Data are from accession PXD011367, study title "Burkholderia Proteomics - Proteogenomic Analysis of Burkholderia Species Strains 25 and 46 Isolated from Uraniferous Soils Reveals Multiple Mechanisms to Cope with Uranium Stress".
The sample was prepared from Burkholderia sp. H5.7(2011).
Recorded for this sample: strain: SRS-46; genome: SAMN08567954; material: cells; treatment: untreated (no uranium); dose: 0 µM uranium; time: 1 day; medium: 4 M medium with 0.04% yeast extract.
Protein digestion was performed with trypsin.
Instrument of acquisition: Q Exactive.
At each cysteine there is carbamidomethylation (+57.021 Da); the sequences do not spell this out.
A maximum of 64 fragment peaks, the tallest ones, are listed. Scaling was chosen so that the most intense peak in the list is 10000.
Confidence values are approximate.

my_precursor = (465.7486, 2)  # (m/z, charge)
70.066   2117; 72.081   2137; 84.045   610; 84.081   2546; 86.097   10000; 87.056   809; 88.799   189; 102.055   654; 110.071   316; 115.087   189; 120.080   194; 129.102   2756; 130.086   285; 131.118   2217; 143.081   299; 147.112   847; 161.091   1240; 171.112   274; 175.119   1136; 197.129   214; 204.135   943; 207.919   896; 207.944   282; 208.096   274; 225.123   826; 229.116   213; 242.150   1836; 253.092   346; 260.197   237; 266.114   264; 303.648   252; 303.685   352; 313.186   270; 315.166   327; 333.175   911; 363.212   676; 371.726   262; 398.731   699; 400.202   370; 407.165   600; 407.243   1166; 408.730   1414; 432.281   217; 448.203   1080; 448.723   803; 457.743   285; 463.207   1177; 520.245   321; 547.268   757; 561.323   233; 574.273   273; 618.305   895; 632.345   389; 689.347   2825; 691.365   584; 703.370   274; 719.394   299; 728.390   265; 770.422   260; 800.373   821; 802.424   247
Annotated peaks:
y1 +K	147.11
y2 +G	204.14
y3 +E	333.18
y4 +D	448.20
y5 +V	547.27
y6 +A	618.31
y7 +A	689.35
b2 +LQ	242.15
b3 +A	313.19
y1-H2O	129.10
y1-NH3	130.09
y3-H2O	315.17
y8-NH3	800.37
y8-H2O^2	400.20
b2-NH3	225.12
int. AA-CO	115.09
int. AA	143.08
int. AV	171.11
imm V	72.08
imm E-H2O	84.05
imm K-NH3	84.08
imm L/I	86.10
imm E	102.06
Ranked matches: {"LQAAVDEGK": "very strong, 99%"}
Formula: C39H67N11O15
Theoretical neutral mass: 929.4818 Da
Intensity explained: 60%
Precursor neutral mass: 929.483 Da
Order not fixed by the main ion series: L1-Q2